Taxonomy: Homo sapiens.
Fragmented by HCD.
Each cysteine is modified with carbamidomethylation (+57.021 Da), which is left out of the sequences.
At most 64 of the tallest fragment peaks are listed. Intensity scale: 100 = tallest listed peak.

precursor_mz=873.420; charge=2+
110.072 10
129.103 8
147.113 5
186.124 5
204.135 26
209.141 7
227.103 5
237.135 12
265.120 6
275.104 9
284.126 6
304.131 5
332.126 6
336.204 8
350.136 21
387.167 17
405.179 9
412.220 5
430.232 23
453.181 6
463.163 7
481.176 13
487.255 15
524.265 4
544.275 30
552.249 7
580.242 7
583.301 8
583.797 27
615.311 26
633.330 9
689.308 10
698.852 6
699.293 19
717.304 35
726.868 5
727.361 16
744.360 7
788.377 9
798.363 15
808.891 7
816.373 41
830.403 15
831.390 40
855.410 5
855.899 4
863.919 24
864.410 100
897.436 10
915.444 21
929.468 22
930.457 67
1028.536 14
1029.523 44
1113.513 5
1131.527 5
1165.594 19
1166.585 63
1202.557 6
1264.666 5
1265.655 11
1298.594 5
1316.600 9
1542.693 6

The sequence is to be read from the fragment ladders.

Precursor record: m/z 873.420 | charge 2+ | neutral mass 1744.825 Da.

From the C-terminus, the y series, with water plus one proton (19.018) as its origin:
y1 147.113: +128.095 = K
y2 204.135: +57.022 = G
y4 430.232: +226.097 = a gap that may be E + P (this step gives no order)
y5 487.255: +57.023 = G
y6 544.275: +57.020 = G
y7 615.311: +71.036 = A
y8 744.360: +129.049 = a mass that would fit E
y9 831.390: +87.030 = S
y10 930.457: +99.067 = V
y11 1029.523: +99.066 = V
y12 1166.585: +137.062 = H
y13 1265.655: +99.070 = V
From the last y ion to the intact peptide (MH+): 480.18 = an unassigned stretch

b-ion series, N-terminus onward, starting at 1.007 (a proton):
b(n) 350.136: +349.129 = a gap that may be W + Y (this step gives no order)
b(n) 481.176: +131.040 = M
b(n) 580.242: +99.066 = V
b(n) 717.304: +137.062 = H
b(n) 816.373: +99.069 = V
b(n) 915.444: +99.071 = V
b(n) 1131.527: +216.083 = a gap that may be D + T, or E + S (this step gives no order)
b(n) 1202.557: +71.030 = A
b(n) 1316.600: +114.043 = a mass that would fit N, or G + G
b(n) 1542.693: +226.093 = a gap that may be E + P (this step gives no order)
Between the last b ion and the whole peptide (MH+ - H2O): 185.13 = a gap that may be G + K (this step gives no order)

Reading, N- to C-terminus: <gap 349.129>MVHVVS<gap 129.049>AGG<gap 226.093>GK (unresolved stretches are given as masses).

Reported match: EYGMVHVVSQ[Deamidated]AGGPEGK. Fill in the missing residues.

349.129 = EYG (calculated 349.127)
129.049 = Q[Deamidated] (calculated 129.043)
226.093 = PE (calculated 226.095)
Whole peptide: calculated 1744.809 Da, measured 1744.825.

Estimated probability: 99%
Fragment annotation:
110.072 Imm-H
129.103 y1-H2O
147.113 y1
186.124 y2-H2O
204.135 y2
209.141 internal-VH-CO
227.103 internal-PE
237.135 internal-VH
265.120 a2
275.104 b2-H2O
284.126 internal-GPE
332.126 b3-H2O
336.204 internal-VHV
350.136 b3
412.220 y4-H2O
430.232 y4
453.181 a4
463.163 b4-H2O
481.176 b4
487.255 y5
544.275 y6
552.249 a5
580.242 b5
583.797 y12²⁺
615.311 y7
633.330 y13²⁺
689.308 a6
698.852 y14²⁺
699.293 b6-H2O
717.304 b6
727.361 y15²⁺
744.360 y8
788.377 a7
798.363 b7-H2O
808.891 y16²⁺
816.373 b7
831.390 y9
864.410 precursor-H2O²⁺
897.436 b8-H2O
915.444 b8
930.457 y10
1029.523 y11
1113.513 b10-H2O
1131.527 b10
1166.585 y12
1202.557 b11
1265.655 y13
1298.594 b13-H2O
1316.600 b13
1542.693 b15